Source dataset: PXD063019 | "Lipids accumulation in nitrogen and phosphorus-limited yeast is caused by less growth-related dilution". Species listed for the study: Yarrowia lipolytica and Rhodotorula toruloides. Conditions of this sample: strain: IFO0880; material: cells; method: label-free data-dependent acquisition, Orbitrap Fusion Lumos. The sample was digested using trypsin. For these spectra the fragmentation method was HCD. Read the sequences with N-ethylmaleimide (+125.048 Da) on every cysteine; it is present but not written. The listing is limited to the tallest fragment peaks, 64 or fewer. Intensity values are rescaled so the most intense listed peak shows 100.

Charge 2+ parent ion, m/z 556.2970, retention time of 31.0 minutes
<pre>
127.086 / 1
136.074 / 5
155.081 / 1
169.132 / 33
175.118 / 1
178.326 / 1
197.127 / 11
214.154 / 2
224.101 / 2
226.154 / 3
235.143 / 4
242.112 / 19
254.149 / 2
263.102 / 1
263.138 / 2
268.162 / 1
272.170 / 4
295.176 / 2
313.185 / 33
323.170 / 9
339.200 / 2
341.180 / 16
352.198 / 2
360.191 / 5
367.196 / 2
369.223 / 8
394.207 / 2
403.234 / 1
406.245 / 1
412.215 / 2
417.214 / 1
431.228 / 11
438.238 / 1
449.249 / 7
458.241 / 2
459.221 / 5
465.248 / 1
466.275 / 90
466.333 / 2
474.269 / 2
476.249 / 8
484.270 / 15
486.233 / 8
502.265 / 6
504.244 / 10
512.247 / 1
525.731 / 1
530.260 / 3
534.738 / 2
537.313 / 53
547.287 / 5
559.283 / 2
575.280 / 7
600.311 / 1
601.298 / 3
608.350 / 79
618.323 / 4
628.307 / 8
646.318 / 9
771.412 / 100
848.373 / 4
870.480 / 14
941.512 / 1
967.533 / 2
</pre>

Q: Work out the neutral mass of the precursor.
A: Subtract 1.00728 from the m/z and multiply the result by 2: 1110.579 Da.

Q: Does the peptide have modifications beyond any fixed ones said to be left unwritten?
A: No, none.

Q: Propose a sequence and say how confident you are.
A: SGPVYAAPPPR
Estimated confidence: 0.99
Not ruled out: none

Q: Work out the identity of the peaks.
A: 127.086 [int(GP-CO)], 136.074 [Imm-Y], 155.081 [int(GP)], 169.132 [int(PV-CO)], 175.118 [y1], 197.127 [int(PV)], 224.101 [b3-H2O], 235.143 [int(VY-CO)], 242.112 [b3], 254.149 [int(GPV)], 263.138 [int(VY)], 272.170 [y2], 313.185 [a4], 323.170 [b4-H2O], 341.180 [b4], 352.198 [y3-NH3], 360.191 [int(PVY)], 369.223 [y3], 417.214 [int(GPVY)], 431.228 [int(PVYA)], 449.249 [y4-NH3], 466.275 [y4], 476.249 [a5], 484.270 [y9^2], 486.233 [b5-H2O], 502.265 [int(PVYAA)], 504.244 [b5], 537.313 [y5], 547.287 [prec-H2O^2], 575.280 [b6], 608.350 [y6], 618.323 [a7], 628.307 [b7-H2O], 646.318 [b7], 771.412 [y7], 870.480 [y8], 967.533 [y9]

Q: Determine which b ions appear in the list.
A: b3, b4, b5, b6 and b7.